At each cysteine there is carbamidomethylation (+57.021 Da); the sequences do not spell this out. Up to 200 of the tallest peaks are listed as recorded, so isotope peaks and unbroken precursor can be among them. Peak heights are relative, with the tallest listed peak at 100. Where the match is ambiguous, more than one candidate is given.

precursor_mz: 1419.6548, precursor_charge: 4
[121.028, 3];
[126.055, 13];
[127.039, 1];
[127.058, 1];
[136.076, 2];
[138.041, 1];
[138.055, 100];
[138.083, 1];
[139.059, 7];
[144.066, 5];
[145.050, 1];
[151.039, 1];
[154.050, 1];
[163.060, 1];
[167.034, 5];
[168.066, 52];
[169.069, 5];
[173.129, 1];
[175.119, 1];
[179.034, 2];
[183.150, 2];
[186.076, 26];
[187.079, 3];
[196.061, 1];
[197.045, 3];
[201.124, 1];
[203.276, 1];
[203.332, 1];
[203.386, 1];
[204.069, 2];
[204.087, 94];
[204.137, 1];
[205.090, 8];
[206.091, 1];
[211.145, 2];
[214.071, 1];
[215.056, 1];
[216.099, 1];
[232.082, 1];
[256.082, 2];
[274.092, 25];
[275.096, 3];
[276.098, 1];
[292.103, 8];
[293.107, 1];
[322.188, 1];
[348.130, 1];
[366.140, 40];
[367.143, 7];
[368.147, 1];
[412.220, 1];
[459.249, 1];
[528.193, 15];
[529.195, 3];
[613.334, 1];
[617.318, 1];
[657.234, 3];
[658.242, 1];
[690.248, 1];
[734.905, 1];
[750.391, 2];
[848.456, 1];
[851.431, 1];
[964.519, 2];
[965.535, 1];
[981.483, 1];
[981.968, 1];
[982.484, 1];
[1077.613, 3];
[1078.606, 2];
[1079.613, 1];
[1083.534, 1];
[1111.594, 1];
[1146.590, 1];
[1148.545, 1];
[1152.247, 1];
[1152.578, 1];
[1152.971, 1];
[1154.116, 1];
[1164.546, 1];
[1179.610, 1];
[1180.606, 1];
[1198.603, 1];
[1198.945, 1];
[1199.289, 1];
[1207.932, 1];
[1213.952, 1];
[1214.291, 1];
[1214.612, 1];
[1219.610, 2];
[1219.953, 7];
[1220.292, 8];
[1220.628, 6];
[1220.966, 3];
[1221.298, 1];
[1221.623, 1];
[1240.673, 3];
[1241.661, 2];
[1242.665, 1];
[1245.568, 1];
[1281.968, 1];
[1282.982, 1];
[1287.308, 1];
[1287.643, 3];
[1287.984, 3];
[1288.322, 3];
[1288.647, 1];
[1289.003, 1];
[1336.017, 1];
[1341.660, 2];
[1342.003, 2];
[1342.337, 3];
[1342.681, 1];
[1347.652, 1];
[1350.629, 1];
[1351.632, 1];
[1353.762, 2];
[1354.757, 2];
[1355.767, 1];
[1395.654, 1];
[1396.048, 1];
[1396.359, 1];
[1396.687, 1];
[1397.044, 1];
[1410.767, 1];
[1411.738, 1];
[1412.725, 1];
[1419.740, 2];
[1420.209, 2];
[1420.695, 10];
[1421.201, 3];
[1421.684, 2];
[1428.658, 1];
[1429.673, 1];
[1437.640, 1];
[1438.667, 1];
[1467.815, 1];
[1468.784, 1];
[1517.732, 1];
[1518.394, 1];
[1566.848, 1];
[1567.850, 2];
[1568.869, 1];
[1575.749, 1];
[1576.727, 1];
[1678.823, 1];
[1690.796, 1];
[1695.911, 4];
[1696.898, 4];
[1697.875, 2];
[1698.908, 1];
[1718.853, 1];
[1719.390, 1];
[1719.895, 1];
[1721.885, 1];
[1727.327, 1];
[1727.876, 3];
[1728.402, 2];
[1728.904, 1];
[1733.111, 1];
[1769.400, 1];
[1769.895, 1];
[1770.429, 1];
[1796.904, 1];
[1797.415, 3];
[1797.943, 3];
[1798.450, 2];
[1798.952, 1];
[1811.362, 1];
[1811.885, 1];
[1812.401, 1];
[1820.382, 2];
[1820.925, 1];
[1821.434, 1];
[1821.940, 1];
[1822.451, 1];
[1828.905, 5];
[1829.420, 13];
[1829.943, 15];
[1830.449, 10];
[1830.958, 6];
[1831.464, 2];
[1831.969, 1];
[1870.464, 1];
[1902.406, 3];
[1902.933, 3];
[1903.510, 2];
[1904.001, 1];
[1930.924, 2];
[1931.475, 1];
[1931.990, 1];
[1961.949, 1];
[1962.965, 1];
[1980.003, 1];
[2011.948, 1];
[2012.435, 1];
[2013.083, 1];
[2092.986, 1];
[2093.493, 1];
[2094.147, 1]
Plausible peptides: none found
Observed mass: 5674.590 Da

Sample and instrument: Conditions of this sample: strain: H9c2. The protease here was trypsin. Fragmented by HCD.